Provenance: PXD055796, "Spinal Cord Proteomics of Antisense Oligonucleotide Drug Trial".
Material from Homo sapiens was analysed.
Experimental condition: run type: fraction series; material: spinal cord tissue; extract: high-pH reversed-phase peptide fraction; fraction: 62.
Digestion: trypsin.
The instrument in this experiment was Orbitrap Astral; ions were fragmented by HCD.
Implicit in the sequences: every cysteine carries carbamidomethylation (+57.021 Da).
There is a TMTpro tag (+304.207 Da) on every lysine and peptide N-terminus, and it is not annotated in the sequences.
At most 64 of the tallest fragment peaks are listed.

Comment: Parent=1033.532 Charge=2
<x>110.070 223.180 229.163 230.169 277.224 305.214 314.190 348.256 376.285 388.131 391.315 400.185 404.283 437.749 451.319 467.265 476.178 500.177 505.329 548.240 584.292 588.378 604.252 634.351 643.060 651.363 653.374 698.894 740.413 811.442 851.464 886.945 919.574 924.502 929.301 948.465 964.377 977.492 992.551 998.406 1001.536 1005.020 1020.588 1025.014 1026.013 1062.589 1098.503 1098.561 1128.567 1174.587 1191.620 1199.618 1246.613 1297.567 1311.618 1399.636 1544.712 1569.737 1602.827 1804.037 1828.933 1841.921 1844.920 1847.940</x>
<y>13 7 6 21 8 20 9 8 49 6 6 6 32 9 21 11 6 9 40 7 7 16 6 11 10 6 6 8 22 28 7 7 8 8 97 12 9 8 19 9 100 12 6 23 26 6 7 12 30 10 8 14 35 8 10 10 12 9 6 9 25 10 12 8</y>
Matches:
* VTM(ox)SQASTEASSDK: confident, 99%
Matched intensity: 41%
Cleavages seen: 8 of 13
Protein: Protein-arginine deiminase type-2 (PADI2, Q9Y2J8)
Protein's organism: Homo sapiens
Residues whose order the peaks leave open: M3-Q5, S7-E9, S12-D13
Identified fragments: y1 at 451.319 | y3 at 653.374 | y4 at 740.413 | y5 at 811.442 | y8 at 1128.567 | y9 at 1199.618 | b1 at 404.283 | b2 at 505.329 | y12-NH3 at 1544.712 | b3-H2O at 634.351 | b9-CH4SO at 1191.620 | a1 at 376.285 | parent-CH4SO 2+ at 1001.536 | parent-NH3 2+ at 1025.014 | tag ion at 305.214